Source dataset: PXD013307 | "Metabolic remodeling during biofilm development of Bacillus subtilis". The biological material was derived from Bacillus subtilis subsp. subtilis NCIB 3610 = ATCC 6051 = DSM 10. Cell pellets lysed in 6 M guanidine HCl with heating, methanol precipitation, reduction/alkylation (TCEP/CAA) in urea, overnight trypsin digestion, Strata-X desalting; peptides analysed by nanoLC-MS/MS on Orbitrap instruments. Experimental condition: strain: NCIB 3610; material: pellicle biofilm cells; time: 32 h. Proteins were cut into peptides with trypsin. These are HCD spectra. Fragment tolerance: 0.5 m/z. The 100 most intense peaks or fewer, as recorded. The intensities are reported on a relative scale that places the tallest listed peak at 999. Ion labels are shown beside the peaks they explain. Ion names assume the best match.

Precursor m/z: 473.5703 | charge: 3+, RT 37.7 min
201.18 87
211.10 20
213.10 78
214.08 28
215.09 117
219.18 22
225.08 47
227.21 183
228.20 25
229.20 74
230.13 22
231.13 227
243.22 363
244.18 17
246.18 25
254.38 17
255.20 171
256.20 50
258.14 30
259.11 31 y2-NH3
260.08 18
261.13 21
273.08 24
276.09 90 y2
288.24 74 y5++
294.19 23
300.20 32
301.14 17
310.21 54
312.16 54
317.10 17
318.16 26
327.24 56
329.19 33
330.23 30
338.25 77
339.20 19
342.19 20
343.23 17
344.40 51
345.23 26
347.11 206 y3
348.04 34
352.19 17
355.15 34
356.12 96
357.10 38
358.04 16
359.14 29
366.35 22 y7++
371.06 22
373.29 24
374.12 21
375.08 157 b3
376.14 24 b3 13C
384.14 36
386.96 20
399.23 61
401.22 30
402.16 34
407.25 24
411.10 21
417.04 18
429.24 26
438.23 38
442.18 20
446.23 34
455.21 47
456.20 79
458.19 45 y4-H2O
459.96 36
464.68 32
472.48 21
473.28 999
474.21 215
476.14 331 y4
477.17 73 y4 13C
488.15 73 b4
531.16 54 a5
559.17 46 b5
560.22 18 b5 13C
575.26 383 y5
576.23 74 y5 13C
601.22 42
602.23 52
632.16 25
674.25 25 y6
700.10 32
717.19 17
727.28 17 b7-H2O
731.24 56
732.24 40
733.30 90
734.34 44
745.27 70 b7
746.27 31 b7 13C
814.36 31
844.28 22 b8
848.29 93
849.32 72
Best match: C[+57.0215]DVIAEGVVEATR, 99%
Mass error: +1.4 ppm; Matched intensity: 27%; Cleavages seen: 9 of 12; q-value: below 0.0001; Neutral mass: 1417.689 Da; Residues whose order the peaks leave open: C1-V3, T12-R13